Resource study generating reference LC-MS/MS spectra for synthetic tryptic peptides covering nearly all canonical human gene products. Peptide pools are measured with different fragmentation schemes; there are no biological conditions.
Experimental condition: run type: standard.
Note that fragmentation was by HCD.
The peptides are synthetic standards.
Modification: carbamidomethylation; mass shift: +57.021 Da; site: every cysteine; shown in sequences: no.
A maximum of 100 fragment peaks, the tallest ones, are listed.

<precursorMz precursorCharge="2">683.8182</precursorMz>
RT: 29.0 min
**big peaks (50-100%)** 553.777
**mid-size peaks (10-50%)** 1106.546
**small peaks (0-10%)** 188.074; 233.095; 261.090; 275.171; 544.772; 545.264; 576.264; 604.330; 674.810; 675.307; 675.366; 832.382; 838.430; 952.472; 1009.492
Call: MEPGNYATLDGAK (99%)
PTMs: none | Chemical formula: C58H91N15O21S | Calculated monoisotopic mass: 1365.6235 Da | Explained intensity: 98% | Residues the ladder does not order: M1-E2, T8-D10, G11-K13
Fragment assignments: 275.171 y3, 604.330 y6, 675.366 y7, 838.430 y8, 952.472 y9, 1009.492 y10, 1106.546 y11, 553.777 y11^2, 261.090 b2, 544.772 y11-H2O^2, 545.264 y11-NH3^2, 233.095 a2, 674.810 p-H2O^2, 675.307 p-NH3^2